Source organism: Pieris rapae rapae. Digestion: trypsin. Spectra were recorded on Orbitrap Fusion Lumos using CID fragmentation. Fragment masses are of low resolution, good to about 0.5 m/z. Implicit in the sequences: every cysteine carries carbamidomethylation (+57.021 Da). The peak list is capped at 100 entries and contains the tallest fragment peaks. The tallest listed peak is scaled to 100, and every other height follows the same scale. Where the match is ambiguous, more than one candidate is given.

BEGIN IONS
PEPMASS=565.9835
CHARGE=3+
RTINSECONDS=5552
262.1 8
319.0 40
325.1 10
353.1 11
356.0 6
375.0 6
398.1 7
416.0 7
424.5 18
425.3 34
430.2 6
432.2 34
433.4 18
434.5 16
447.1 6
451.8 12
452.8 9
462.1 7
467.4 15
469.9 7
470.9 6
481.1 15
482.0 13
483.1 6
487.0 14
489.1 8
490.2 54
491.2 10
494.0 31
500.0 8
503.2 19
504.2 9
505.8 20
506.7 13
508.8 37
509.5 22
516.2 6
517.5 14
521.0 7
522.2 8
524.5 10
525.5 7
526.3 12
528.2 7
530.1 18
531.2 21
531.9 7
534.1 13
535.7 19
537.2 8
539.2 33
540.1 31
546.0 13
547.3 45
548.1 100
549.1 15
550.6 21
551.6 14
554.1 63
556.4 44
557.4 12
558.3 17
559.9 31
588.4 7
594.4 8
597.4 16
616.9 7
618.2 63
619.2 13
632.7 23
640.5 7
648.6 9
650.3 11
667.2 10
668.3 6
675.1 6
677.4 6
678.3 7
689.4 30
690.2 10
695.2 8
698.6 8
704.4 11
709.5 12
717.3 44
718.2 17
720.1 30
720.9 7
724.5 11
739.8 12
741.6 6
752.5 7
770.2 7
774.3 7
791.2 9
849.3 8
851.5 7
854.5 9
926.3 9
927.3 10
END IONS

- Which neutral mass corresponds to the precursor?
  Mass (neutral) 1694.929 Da, computed as (m/z − 1.00728) × 3.

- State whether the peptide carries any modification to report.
  Nope.

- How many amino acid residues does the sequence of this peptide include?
  Its length is 16 residues.

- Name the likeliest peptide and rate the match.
  QEKPALQALVDAIGSR (confidence 0.99)

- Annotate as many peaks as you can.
  y2 = 262.1, y3 = 319.0, b7(2+) = 398.1, y4 = 432.2, b9(2+) = 490.2, y5 = 503.2, b5 = 554.1, parent-H2O(3+) = 559.9, b11(2+) = 597.4, y6 = 618.2, y6 M+1 = 619.2, b12(2+) = 632.7, b6-NH3 = 650.3, b6 = 667.2, b13(2+) = 689.4, y7 = 717.3, y7 M+1 = 718.2, y14(2+) = 720.1

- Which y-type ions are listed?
  y2, y3, y4, y5, y6, y7 and y14.

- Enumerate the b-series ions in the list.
  b5, b6, b7, b9, b11, b12 and b13.

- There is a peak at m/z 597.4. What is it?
  m/z 597.4 is labelled b11(2+), which refers to the first 11 residues (QEKPALQALVD), charge 2+.

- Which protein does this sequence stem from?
  Uncharacterized protein (PIBRA_LOCUS8421, A0A9P0TI69, Pieris brassicae), residues 253 to 268 (shared; other genes: 1).